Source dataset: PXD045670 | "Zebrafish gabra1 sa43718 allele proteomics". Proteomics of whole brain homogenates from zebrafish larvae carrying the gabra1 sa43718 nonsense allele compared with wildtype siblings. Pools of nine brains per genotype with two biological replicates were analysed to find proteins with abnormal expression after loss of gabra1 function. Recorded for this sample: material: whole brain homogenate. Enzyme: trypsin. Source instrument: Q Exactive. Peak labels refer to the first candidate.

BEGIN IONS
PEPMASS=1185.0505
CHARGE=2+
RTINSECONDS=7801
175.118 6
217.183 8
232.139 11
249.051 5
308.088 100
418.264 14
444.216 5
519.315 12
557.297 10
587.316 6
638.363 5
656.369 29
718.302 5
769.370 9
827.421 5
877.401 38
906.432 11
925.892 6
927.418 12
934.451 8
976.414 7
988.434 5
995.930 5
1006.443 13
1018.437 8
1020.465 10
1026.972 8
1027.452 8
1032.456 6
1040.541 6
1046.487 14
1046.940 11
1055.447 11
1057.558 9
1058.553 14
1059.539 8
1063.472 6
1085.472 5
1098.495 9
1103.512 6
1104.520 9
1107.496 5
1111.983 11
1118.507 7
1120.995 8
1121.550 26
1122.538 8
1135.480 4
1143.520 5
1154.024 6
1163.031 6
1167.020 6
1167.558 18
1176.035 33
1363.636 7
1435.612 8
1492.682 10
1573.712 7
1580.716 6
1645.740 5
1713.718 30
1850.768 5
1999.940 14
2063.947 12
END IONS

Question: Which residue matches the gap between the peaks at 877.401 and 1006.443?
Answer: The difference is 129.042, which corresponds to glutamate (E), residue mass 129.043.

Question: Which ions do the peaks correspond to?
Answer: y4+ = 418.264 | y5+ = 519.315 | y6-H2O+ = 638.363 | y6+ = 656.369 | b7+ = 877.401 | b16++ = 925.892 | y8+ = 934.451 | b17++ = 976.414 | b8-H2O+ = 988.434 | b8+ = 1006.443 | b18-NH3++ = 1018.437 | y18++ = 1020.465 | y9-NH3+ = 1046.487 | b19-NH3++ = 1046.940 | b19++ = 1055.447 | b9+ = 1063.472 | b20++ = 1111.983 | prec-H2O++ = 1176.035 | y13+ = 1363.636 | b13+ = 1435.612 | y14+ = 1492.682 | b15+ = 1713.718 | b16+ = 1850.768

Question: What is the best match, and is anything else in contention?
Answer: ITDRFEDEGAATEYDHTTGLK
ID confidence: 99%